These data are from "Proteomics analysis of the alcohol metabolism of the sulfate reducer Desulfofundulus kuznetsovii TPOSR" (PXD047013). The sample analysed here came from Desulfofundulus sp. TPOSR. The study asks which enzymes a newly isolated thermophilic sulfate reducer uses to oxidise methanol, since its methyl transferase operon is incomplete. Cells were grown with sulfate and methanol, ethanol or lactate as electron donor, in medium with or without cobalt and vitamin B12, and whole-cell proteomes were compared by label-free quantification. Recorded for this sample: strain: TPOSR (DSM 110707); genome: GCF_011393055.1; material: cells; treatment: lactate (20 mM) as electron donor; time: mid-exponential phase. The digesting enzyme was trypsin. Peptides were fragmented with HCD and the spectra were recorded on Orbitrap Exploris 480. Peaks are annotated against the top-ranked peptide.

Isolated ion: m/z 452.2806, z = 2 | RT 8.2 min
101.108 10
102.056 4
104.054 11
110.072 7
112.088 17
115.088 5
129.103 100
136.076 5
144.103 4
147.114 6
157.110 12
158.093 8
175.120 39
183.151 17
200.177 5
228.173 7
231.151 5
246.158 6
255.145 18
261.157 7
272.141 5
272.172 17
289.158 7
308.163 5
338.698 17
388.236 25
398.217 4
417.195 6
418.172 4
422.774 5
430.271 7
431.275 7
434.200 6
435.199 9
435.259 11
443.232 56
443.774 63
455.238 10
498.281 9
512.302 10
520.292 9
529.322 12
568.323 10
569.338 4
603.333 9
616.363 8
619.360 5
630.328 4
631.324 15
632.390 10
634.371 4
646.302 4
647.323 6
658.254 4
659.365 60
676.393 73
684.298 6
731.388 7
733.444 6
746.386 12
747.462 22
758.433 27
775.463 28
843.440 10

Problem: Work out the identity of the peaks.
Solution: a1+ = 101.11; imm R-NH3 = 112.09; y1-H2O+ = 157.11; y1-NH3+ = 158.09; y1+ = 175.12; a2+ = 200.18; b2+ = 228.17; y2-NH3+ = 255.15; y2+ = 272.17; y5++ = 338.70; y6++ = 388.24; precursor-NH3++ = 443.77; y4-NH3+ = 512.30; y4+ = 529.32; b5+ = 632.39; y5-NH3+ = 659.37; y5+ = 676.39; y6-NH3+ = 758.43; y6+ = 775.46

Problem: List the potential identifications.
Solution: KVFTRPR
Est. probability: 98%

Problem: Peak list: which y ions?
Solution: y1, y2, y4, y5 and y6.

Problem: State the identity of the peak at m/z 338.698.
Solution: Peak m/z 338.698 -> y5++: the last 5 residues (FTRPR), charge 2+.

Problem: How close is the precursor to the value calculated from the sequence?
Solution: Referenced to the computed m/z of 452.2798, the error is +1.8 ppm.

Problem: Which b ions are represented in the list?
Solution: b2 and b5.